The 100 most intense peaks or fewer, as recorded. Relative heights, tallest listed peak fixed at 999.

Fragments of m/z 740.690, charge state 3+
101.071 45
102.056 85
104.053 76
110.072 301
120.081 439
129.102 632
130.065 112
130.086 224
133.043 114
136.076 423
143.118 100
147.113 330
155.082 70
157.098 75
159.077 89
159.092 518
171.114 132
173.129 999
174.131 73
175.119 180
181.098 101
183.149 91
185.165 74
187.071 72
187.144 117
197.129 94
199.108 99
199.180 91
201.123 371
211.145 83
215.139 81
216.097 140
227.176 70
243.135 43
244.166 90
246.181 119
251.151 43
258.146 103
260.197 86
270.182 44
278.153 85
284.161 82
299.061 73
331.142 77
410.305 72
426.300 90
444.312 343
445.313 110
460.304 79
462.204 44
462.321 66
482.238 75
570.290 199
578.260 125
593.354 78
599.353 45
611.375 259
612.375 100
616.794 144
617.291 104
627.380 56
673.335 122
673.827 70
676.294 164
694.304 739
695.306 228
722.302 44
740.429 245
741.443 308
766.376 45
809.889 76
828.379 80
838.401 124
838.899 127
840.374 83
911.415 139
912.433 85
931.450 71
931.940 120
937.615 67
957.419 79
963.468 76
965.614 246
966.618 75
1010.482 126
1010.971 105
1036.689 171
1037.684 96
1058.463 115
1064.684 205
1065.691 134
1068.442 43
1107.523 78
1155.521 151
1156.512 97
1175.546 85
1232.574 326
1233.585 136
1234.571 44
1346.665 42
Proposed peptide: SLGTWGSWIGPDHDKFSAMK
Est. probability: 99%
Alternative assignments: nothing close
Matched intensity: 40% | Cleavages seen: 12 of 19 | Source protein: Glucosidase 2 subunit beta (PRKCSH, P14314) | Residues whose order the peaks leave open: S1-L2, P11-D12, H13-A18
Fragment ions: {"173.13": "a2", "129.10": "y1-H2O", "159.09": "imm W", "120.08": "imm F", "201.12": "b2", "147.11": "y1", "1232.57": "y11", "110.07": "imm H", "130.09": "y1-NH3", "616.79": "y11(2+)", "1233.59": "y11 13C", "838.90": "y15(2+) 13C", "1010.48": "y18(2+)", "838.40": "y15(2+)", "673.34": "y12(2+)", "617.29": "y11(2+) 13C", "258.15": "b3", "278.15": "y2", "1175.55": "y10", "331.14": "internal-WGS", "963.47": "y8", "809.89": "y14(2+)", "104.05": "imm M", "482.24": "y8(2+)", "174.13": "a2 13C", "931.45": "y16(2+)", "766.38": "y13(2+)"}

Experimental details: Species: Homo sapiens. Conditions of this sample: material: liver tissue; method: LC-MS/MS, Q Exactive HF. These are HCD spectra.